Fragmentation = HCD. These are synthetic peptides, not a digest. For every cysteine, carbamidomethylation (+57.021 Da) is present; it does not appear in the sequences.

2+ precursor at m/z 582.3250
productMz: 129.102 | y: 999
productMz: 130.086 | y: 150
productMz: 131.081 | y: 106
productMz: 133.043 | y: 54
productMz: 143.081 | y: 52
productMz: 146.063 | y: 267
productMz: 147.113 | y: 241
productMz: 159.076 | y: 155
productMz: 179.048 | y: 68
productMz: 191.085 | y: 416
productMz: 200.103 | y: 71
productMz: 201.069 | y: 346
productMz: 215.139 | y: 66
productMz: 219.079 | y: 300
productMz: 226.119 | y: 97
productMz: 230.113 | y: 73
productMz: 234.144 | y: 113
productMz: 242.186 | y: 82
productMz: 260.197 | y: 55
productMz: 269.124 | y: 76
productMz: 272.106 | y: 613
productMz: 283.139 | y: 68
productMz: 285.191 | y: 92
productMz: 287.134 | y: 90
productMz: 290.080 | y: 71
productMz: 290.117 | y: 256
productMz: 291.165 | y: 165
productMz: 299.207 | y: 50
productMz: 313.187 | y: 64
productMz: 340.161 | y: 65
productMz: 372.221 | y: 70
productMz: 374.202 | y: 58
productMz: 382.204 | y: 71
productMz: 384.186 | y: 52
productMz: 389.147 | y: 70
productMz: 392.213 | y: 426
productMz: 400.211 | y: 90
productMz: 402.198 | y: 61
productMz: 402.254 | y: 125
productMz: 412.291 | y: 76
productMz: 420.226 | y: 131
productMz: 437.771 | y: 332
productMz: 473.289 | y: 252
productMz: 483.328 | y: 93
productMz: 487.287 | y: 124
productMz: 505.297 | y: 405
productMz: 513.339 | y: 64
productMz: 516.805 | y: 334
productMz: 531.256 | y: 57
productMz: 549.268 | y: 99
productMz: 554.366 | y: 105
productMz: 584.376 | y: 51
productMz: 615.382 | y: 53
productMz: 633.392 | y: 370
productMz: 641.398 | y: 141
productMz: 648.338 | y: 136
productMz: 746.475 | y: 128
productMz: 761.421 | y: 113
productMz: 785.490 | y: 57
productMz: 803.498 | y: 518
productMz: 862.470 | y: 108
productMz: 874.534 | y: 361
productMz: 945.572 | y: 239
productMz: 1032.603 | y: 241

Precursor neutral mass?
1162.635 Da. Working: subtract the proton mass 1.00728 from the m/z, then multiply by 2.

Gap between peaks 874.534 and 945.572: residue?
A difference of 71.038 is observed; it matches alanine (A), residue mass 71.037.

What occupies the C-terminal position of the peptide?
That is lysine (K).

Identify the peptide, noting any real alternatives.
MSAAGLKITGSK (very strong)

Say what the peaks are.
  147.113 y1 +K
  234.144 y2 +S
  291.165 y3 +G
  392.213 y4 +T
  505.297 y5 +I
  633.392 y6 +K
  746.475 y7 +L
  803.498 y8 +G
  402.254 y8²⁺
  874.534 y9 +A
  437.771 y9²⁺
  945.572 y10 +A
  473.289 y10²⁺
  1032.603 y11 +S
  516.805 y11²⁺
  219.079 b2 +MS
  290.117 b3 +A
  531.256 b6 +AGL
  129.102 y1-H2O
  130.086 y1-NH3
  374.202 y4-H2O
  487.287 y5-H2O
  615.382 y6-H2O
  785.490 y8-H2O
  201.069 b2-H2O
  272.106 b3-H2O
  191.085 a2
  131.081 SA-CO internal
  143.081 AA internal
  159.076 SA internal
  200.103 AAG internal
  215.139 IT internal
  230.113 SAA internal
  242.186 LK internal
  287.134 SAAG internal
  299.207 GLK internal
  313.187 AAGL internal
  412.291 GLKI internal

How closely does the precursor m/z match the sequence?
The calculated m/z is 582.3263, so the error is -2.2 ppm.

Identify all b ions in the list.
b2, b3 and b6.

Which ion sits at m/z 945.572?
That's y10 at m/z 945.572, in other words the last 10 residues (AAGLKITGSK), charge 1+.